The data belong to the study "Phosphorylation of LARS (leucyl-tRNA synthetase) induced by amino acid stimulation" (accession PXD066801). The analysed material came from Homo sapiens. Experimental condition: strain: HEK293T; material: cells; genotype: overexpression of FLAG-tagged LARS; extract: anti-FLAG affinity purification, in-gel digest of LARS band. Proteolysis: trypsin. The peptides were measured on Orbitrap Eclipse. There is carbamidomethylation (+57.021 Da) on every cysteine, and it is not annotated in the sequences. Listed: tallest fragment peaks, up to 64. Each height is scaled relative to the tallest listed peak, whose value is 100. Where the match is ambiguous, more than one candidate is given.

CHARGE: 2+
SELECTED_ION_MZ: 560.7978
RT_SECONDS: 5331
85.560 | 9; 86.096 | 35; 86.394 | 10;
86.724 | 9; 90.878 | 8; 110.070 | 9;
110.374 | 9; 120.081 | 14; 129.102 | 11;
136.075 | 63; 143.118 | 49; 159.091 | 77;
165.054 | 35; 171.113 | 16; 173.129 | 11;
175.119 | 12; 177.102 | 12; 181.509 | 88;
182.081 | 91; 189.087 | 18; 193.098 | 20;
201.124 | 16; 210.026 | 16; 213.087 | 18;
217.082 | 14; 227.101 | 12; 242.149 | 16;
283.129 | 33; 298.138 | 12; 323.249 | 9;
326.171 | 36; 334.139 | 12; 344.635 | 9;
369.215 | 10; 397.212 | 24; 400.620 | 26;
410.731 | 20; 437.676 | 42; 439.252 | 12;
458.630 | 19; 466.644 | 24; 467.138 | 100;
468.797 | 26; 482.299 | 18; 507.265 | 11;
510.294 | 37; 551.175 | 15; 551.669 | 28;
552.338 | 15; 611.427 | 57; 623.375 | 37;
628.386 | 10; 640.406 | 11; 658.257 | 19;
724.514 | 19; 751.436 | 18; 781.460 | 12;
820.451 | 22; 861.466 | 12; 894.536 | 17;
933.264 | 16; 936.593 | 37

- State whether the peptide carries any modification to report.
  No, there is none to report.

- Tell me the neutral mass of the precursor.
  Result 1119.581 Da; calc: (m/z − 1.00728) × 2.

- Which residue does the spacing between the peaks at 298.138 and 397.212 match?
  A difference of 99.074 is observed; it matches valine (V), residue mass 99.068.

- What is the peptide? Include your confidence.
  1. APEVLLQSTY, high

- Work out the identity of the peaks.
  182.081 [y1] | 136.075 [Imm-Y] | 510.294 [b5] | 623.375 [b6] | 326.171 [internal-PEV] | 86.096 [Imm-L/I] | 283.129 [y2] | 397.212 [b4] | 820.451 [b8-H2O] | 482.299 [a5] | 751.436 [b7] | 552.338 [internal-PEVLL] | 298.138 [b3] | 369.215 [a4]